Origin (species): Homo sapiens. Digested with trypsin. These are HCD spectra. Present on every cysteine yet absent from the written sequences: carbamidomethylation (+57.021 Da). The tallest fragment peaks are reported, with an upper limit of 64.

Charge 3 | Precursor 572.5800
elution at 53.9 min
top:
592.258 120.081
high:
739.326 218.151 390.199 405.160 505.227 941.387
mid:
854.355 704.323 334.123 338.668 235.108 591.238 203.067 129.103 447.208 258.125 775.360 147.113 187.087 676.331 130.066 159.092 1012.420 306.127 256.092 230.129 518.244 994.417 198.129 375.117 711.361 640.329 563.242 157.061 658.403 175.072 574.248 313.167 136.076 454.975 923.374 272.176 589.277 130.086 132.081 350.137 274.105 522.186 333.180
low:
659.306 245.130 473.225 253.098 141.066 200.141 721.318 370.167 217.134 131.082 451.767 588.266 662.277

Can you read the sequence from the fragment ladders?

The precursor ion at m/z 572.5800 carries charge 3+, so its neutral mass is 1714.718 Da.

y ladder (C-terminus first), start = water + proton (19.018):
y1 147.113: +128.095 = K
y2 218.151: +71.038 = A
y3 333.180: +115.029 = D
y4 390.199: +57.019 = G
y5 505.227: +115.028 = D
y6 592.258: +87.031 = S
y7 739.326: +147.068 = F
y8 854.355: +115.029 = D
y9 941.387: +87.032 = S
y10 1012.420: +71.033 = A
Final y -> MH+: 703.31 = a gap, left open

Here is the b series, read from the N-terminus and starting from a proton (1.007):
b2 258.125: +257.118 = possibly A + W, or E + K, or E + Q
b3 405.160: +147.035 = M(+15.99)
b4 591.238: +186.078 = W
b5 704.323: +113.085 = L/I
b6 775.360: +71.037 = A

Together the steps give <257.118>M[Oxidation]WLASDFSDGDAK, with each open stretch written as its mass. Mass does not tell L from I, so L stands for either.

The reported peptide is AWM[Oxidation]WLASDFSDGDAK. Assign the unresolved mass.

The gap of 257.118 is AW, calculated 257.116.
The peptide's calculated mass is 1714.730 Da.

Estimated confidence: 0.90
Labelled peaks:
y1 147.11
y2 218.15
y3 333.18
y4 390.20
y5 505.23
y6 592.26
y7 739.33
y7^2 370.17
y8 854.36
y9 941.39
y10 1012.42
b2 258.13
b3 405.16
b4 591.24
b5 704.32
b6 775.36
y1-H2O 129.10
y1-NH3 130.09
y2-H2O 200.14
y4-NH3^2 187.09
y6-H2O 574.25
y7-H2O 721.32
y9-H2O 923.37
y10-H2O 994.42
b5-CH4SO 640.33
b6-CH4SO 711.36
a2 230.13
a4 563.24
a5 676.33
int(SD-CO) 175.07
int(SD) 203.07
int(FS) 235.11
int(ASD-H2O) 256.09
int(ASD) 274.11
int(WM[Oxidation]-CO) 306.13
int(WM[Oxidation]) 334.12
int(SDF) 350.14
int(SDGD) 375.12
int(M[Oxidation]WL) 447.21
int(M[Oxidation]WLA) 518.24
F immonium 120.08
W immonium 159.09